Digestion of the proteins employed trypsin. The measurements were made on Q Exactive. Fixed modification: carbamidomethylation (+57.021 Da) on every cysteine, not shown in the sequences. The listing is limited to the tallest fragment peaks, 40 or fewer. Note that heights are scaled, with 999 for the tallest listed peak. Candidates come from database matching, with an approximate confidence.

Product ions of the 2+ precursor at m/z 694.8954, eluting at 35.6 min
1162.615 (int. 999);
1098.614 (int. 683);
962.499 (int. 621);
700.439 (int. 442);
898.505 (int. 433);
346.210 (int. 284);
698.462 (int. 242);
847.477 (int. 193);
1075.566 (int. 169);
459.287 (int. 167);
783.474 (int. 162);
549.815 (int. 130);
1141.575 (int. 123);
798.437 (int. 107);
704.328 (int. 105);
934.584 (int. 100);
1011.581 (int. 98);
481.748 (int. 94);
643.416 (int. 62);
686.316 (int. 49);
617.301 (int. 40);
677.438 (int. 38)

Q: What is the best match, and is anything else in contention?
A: LISLDM[Oxidation]GALIAGAK, 0.99

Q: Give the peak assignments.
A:
346.210 y(4)+
459.287 y(5)+
481.748 y(10)++
643.416 y(7)+
700.439 y(8)+
783.474 y(9)-CH4SO+
847.477 y(9)+
898.505 y(10)-CH4SO+
962.499 y(10)+
1011.581 y(11)-CH4SO+
1075.566 y(11)+
1098.614 y(12)-CH4SO+
1162.615 y(12)+

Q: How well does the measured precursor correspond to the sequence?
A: The m/z calculates to 694.8945, so the error is +1.3 ppm.

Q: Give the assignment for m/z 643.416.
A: m/z 643.416 corresponds to y(7)+, i.e. the last 7 residues (ALIAGAK), charge 1+.